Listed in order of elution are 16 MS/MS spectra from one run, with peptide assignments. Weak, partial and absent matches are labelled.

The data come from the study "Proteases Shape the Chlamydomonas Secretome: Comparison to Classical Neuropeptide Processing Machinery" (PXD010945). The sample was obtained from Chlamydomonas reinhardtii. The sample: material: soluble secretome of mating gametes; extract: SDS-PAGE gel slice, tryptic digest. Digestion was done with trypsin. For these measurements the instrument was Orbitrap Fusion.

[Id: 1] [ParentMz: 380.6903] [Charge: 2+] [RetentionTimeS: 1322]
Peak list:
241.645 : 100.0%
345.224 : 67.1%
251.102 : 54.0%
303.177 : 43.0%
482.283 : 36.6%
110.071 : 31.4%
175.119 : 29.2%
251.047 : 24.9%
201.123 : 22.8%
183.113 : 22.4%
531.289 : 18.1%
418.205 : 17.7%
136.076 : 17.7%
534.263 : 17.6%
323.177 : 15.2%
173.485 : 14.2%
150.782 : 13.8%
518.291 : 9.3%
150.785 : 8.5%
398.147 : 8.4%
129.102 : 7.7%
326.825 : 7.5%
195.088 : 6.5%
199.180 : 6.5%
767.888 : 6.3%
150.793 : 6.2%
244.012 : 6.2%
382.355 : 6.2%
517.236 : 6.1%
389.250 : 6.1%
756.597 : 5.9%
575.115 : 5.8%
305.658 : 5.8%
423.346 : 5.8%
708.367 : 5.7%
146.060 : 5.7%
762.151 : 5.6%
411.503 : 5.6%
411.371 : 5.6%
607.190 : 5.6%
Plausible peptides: unidentified

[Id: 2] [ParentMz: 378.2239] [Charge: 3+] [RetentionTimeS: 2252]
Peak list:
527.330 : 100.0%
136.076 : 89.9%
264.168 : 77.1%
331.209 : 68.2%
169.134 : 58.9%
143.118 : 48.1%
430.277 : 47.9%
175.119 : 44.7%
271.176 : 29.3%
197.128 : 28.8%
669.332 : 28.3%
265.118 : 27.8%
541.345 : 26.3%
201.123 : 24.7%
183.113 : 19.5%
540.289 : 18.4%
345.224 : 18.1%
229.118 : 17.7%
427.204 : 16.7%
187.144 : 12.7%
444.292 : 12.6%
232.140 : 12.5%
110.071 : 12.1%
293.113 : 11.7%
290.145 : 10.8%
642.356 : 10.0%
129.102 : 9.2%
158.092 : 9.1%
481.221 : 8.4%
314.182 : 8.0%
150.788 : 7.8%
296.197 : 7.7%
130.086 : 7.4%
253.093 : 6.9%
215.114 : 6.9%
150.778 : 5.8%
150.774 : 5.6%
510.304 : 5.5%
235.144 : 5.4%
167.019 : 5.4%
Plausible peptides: none found

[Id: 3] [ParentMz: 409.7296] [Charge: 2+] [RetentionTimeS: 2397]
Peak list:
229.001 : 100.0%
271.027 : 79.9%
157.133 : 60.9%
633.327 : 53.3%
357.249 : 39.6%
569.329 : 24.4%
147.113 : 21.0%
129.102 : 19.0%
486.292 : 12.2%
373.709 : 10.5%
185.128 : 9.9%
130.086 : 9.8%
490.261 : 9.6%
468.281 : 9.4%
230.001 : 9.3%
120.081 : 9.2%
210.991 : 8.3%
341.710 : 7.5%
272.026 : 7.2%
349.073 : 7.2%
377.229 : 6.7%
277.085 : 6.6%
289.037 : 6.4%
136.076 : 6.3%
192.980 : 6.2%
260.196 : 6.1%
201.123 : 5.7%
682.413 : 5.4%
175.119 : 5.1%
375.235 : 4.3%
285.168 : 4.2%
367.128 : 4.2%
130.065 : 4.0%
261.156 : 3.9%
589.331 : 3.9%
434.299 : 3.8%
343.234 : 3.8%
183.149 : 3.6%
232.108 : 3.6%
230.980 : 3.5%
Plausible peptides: no peptide assigned

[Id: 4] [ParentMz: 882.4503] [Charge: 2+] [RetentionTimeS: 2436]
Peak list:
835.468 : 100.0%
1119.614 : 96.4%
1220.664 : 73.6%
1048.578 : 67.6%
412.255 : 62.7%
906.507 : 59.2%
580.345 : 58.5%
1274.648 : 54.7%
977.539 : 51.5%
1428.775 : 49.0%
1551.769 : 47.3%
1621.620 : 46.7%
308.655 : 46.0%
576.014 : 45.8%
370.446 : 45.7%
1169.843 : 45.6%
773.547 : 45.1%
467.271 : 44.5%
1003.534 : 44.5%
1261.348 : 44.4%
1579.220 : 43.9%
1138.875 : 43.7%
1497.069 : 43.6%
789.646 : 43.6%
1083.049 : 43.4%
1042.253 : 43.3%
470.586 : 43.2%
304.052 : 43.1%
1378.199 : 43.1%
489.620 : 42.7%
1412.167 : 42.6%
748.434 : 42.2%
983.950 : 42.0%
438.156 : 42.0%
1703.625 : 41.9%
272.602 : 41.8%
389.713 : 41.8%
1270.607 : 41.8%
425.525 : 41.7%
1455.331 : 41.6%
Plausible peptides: no reliable match

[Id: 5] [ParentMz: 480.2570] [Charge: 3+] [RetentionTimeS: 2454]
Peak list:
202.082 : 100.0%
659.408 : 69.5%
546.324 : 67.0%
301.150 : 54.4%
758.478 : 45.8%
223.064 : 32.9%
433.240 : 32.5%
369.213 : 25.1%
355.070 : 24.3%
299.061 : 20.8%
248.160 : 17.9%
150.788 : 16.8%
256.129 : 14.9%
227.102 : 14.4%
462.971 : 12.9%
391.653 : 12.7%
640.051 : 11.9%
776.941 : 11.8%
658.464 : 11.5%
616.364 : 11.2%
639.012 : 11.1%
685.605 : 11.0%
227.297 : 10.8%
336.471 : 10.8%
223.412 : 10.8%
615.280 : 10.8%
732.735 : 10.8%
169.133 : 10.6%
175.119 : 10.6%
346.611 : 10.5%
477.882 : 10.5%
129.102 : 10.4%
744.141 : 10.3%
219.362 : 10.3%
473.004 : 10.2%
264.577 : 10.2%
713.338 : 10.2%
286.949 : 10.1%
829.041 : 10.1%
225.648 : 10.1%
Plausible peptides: no reliable match

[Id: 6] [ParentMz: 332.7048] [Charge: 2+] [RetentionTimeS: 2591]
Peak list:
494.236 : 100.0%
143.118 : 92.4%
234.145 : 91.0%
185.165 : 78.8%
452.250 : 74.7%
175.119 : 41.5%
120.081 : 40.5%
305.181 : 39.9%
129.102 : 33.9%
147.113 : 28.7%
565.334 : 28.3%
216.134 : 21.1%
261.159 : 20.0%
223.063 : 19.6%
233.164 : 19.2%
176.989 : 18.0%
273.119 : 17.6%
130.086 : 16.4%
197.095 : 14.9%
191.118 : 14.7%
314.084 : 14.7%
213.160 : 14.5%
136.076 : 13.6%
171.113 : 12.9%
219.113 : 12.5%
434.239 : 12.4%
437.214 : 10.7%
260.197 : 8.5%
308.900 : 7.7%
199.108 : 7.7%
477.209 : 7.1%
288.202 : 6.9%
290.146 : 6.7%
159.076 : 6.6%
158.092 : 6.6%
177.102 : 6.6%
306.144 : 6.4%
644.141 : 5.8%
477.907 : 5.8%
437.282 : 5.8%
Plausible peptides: no reliable match

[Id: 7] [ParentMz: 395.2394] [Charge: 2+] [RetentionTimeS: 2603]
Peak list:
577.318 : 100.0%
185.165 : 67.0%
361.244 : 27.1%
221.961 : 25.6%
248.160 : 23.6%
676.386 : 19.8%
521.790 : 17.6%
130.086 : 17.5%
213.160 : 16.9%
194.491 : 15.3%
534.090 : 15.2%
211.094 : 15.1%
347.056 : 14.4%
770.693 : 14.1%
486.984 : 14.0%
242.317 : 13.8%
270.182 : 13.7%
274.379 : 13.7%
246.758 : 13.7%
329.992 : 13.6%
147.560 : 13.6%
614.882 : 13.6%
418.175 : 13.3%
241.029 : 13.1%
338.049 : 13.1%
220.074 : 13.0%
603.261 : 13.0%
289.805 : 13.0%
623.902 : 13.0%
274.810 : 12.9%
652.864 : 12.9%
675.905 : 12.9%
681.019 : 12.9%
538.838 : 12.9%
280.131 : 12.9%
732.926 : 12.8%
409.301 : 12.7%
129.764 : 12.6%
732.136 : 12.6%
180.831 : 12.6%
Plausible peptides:
#1 LVTDLTK | possible
Marked peaks: {"y1-NH3+": 130.086, "a2+": 185.165, "b2+": 213.160, "y2+": 248.160, "y3+": 361.244, "y5+": 577.318, "y6+": 676.386}

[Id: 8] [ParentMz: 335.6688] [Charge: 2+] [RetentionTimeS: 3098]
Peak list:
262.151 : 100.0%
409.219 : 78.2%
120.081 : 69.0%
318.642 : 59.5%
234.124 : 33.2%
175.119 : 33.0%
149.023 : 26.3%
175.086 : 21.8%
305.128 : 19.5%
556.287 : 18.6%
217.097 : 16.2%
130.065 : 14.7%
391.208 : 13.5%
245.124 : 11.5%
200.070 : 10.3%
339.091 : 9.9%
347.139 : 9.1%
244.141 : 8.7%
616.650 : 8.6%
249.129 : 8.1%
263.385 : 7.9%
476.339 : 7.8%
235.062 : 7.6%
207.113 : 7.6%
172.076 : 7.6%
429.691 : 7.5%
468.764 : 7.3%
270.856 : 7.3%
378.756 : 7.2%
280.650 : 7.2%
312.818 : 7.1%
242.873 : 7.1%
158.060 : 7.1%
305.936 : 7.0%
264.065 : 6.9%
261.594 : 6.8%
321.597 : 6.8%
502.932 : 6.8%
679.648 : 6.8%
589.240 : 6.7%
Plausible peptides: not identified

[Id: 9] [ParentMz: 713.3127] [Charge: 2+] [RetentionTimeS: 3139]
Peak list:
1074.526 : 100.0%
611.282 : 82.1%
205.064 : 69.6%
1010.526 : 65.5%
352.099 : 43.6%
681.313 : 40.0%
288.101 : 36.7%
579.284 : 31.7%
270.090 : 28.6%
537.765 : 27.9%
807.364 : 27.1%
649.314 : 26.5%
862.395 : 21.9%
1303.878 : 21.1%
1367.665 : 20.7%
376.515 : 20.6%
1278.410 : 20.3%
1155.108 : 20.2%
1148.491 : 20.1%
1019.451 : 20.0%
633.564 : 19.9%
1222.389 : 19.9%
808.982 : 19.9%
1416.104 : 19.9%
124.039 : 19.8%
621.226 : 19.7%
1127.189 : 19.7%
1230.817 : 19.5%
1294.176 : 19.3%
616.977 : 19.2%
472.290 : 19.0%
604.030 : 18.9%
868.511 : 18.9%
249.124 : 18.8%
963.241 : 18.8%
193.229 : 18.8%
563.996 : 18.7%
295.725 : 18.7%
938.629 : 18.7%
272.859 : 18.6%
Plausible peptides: unidentified

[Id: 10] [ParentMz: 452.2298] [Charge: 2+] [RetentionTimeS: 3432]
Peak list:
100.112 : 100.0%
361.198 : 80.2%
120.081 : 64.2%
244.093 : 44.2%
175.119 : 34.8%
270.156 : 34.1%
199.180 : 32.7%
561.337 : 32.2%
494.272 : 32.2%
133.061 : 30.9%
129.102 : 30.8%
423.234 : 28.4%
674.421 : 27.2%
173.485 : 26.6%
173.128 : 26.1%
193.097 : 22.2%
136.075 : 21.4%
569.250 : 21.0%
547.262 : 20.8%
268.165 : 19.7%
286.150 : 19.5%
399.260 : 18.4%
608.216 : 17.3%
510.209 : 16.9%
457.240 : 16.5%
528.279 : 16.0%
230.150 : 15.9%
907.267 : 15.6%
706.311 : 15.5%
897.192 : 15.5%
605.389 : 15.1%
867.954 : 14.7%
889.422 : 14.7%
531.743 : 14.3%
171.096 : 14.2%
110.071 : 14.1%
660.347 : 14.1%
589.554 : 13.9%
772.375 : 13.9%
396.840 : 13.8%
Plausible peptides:
#1 KPMADWR | possible
Marked peaks: {"y1+": 175.119, "y2+": 361.198, "y4+": 547.262}

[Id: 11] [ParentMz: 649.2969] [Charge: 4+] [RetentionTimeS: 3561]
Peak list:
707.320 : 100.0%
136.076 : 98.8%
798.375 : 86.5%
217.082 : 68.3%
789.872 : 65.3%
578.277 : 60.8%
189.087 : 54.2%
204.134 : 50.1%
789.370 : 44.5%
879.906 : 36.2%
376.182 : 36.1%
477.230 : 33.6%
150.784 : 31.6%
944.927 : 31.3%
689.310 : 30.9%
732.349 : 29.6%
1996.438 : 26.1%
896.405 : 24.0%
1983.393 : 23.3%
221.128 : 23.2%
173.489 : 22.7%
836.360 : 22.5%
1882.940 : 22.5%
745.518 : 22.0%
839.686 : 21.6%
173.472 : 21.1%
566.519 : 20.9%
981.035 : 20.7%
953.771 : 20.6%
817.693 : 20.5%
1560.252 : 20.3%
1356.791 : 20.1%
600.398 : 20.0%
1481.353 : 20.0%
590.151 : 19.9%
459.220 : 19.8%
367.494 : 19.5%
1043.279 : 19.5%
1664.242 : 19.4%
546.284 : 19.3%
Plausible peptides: unassigned

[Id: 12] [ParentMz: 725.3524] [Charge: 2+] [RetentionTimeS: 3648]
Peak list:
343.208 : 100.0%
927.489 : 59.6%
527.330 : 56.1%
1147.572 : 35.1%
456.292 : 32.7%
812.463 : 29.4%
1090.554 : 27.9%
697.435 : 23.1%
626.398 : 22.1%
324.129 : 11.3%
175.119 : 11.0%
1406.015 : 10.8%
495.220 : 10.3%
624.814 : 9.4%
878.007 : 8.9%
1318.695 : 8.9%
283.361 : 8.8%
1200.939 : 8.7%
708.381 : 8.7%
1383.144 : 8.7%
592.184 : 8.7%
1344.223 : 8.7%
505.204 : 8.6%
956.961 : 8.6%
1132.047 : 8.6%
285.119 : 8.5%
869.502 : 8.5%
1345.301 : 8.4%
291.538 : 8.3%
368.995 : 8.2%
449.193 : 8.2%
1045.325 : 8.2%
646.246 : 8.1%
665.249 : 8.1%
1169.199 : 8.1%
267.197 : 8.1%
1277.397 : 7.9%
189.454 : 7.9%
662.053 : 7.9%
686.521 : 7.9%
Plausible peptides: no confident match

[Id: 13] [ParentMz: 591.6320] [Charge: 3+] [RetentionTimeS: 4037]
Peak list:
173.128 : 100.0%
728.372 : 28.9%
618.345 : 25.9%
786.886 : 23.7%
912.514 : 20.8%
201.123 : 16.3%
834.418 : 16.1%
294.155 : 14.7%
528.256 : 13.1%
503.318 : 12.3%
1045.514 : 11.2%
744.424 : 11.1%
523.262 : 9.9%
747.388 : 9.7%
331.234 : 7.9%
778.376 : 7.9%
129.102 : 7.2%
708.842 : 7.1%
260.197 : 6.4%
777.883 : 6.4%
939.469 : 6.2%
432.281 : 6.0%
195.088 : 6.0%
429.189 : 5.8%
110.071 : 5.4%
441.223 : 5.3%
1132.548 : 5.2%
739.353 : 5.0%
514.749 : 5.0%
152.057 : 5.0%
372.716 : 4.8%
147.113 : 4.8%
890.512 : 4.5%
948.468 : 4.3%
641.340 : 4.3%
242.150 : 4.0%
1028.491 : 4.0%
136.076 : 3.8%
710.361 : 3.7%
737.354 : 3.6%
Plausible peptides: unassigned

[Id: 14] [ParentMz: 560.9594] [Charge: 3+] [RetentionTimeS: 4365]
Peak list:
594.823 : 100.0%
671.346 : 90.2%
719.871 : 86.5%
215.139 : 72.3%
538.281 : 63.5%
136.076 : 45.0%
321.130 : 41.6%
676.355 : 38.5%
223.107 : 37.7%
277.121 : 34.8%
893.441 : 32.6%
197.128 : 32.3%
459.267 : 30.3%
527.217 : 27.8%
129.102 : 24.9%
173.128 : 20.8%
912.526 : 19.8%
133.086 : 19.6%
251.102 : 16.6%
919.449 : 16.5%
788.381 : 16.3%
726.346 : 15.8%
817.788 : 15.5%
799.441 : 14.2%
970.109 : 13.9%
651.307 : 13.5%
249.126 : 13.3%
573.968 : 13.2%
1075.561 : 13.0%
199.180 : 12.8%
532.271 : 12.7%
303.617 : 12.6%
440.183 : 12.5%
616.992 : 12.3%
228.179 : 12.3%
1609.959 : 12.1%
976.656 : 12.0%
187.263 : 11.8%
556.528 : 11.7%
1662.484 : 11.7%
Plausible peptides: no peptide assigned

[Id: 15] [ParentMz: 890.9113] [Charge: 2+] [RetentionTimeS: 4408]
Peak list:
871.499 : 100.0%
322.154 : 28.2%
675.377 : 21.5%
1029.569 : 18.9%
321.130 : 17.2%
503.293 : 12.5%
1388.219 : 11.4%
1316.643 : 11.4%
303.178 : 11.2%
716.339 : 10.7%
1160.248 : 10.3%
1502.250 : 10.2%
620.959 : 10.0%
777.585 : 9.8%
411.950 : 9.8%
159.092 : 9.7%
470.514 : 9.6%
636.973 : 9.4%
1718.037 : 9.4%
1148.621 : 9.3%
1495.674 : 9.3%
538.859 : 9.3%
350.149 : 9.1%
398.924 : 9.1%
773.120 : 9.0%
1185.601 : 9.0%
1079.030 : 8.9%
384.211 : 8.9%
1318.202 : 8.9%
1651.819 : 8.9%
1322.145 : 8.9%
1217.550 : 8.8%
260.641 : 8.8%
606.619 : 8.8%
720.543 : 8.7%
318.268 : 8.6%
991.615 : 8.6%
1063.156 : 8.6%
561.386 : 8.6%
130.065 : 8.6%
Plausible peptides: unidentified

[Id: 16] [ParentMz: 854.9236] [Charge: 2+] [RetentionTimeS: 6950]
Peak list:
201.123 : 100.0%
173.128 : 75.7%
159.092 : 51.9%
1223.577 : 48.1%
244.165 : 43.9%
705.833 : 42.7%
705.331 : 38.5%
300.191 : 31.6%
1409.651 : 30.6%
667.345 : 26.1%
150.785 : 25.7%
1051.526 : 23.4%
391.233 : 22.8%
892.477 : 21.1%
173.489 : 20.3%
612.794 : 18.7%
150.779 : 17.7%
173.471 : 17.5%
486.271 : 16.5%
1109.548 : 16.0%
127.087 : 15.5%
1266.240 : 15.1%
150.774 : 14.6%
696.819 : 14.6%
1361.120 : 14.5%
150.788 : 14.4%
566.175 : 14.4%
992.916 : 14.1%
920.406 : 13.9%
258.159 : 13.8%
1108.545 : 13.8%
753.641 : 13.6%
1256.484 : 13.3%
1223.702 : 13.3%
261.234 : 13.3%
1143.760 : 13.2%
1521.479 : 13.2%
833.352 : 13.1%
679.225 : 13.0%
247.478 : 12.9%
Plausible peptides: no reliable match